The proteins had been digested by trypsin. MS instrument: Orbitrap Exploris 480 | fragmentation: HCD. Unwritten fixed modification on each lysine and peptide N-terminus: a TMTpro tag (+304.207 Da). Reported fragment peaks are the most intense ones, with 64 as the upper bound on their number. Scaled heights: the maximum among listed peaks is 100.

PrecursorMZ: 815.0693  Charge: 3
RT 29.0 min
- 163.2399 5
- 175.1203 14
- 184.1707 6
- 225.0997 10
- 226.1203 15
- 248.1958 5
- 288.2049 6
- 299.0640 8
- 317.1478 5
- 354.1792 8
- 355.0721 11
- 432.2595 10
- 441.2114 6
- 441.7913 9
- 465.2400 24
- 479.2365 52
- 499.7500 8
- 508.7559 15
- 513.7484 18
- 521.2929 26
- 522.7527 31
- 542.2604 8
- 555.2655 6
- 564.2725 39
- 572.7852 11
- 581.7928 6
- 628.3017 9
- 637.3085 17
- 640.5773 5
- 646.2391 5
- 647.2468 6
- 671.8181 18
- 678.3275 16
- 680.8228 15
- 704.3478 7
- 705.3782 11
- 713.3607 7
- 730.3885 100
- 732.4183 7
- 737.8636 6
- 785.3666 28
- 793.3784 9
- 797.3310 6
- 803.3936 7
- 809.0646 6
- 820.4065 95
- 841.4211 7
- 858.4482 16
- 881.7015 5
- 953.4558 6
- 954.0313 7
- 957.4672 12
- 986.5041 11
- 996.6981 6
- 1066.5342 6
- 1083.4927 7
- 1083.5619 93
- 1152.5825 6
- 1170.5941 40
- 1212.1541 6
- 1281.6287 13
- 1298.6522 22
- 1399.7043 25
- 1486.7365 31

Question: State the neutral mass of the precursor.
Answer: A neutral mass of 2442.186 Da follows from (m/z − 1.00728) × 3.

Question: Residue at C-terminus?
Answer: R, that is, arginine.

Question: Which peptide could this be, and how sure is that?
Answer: SEPSDHSTQSPQQPSNGSLR, 99%

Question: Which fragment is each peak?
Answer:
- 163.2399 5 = unassigned
- 175.1203 14 = y1+
- 184.1707 6 = unassigned
- 225.0997 10 = int. HS
- 226.1203 15 = int. PQ
- 248.1958 5 = unassigned
- 288.2049 6 = y2+
- 299.0640 8 = unassigned
- 317.1478 5 = int. STQ
- 354.1792 8 = int. PQQ
- 355.0721 11 = unassigned
- 432.2595 10 = y4+
- 441.2114 6 = int. QSPQ
- 441.7913 9 = unassigned
- 465.2400 24 = unassigned
- 479.2365 52 = b6++
- 499.7500 8 = unassigned
- 508.7559 15 = unassigned
- 513.7484 18 = b7-H2O++
- 521.2929 26 = b2+
- 522.7527 31 = b7++
- 542.2604 8 = unassigned
- 555.2655 6 = unassigned
- 564.2725 39 = b8-H2O++
- 572.7852 11 = unassigned
- 581.7928 6 = unassigned
- 628.3017 9 = b9-H2O++
- 637.3085 17 = b9++
- 640.5773 5 = unassigned
- 646.2391 5 = unassigned
- 647.2468 6 = unassigned
- 671.8181 18 = b10-H2O++
- 678.3275 16 = unassigned
- 680.8228 15 = b10++
- 704.3478 7 = unassigned
- 705.3782 11 = b4+
- 713.3607 7 = y7-NH3+
- 730.3885 100 = y7+
- 732.4183 7 = unassigned
- 737.8636 6 = unassigned
- 785.3666 28 = unassigned
- 793.3784 9 = b12++
- 797.3310 6 = unassigned
- 803.3936 7 = y15-H2O++
- 809.0646 6 = precursor-H2O+++
- 820.4065 95 = b5+
- 841.4211 7 = y8-NH3+
- 858.4482 16 = y8+
- 881.7015 5 = unassigned
- 953.4558 6 = unassigned
- 954.0313 7 = unassigned
- 957.4672 12 = b6+
- 986.5041 11 = y9+
- 996.6981 6 = unassigned
- 1066.5342 6 = y10-NH3+
- 1083.4927 7 = unassigned
- 1083.5619 93 = y10+
- 1152.5825 6 = y11-H2O+
- 1170.5941 40 = y11+
- 1212.1541 6 = unassigned
- 1281.6287 13 = y12-NH3+
- 1298.6522 22 = y12+
- 1399.7043 25 = y13+
- 1486.7365 31 = y14+

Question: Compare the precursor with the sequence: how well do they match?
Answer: Calculation gives m/z 815.0638, hence an error of +6.7 ppm.